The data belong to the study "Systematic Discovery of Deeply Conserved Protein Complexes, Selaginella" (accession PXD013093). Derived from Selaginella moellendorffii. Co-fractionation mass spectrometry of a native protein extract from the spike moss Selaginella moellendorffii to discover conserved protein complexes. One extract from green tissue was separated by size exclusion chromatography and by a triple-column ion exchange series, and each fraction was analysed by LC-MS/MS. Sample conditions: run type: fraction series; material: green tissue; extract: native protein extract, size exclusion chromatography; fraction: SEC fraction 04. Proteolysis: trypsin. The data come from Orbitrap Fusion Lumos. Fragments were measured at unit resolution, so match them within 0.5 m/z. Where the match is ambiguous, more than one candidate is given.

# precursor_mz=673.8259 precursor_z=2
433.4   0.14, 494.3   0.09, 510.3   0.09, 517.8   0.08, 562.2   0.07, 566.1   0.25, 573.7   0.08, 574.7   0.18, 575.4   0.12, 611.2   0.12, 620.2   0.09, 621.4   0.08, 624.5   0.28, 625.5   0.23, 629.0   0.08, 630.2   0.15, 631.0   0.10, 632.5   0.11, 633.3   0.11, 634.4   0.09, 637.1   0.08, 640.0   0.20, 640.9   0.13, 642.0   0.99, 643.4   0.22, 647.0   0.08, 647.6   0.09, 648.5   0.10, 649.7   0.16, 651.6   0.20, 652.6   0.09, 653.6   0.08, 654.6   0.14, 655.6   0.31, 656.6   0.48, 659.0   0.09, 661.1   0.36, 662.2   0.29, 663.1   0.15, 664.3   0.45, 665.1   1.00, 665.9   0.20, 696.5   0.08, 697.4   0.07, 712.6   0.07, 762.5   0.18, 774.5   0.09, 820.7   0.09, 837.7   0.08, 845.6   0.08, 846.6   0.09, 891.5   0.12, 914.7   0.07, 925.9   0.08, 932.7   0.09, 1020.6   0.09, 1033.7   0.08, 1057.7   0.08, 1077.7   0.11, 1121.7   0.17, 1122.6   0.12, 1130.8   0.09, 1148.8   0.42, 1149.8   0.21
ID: VVAGEESIEGGDGK
Reliability: confident
PTMs: none
Monoisotopic mass: 1345.6361 Da
Error: +0.8 ppm
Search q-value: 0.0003
Observed mass: 1345.637 Da
Peaks accounted for: [(433.4, "y5"), (562.2, "y6"), (762.5, "y8"), (891.5, "y9"), (1020.6, "y10"), (1077.7, "y11"), (1148.8, "y12"), (624.5, "y13++"), (914.7, "b9"), (665.1, "parent-H2O++"), (1149.8, "y12 13C")]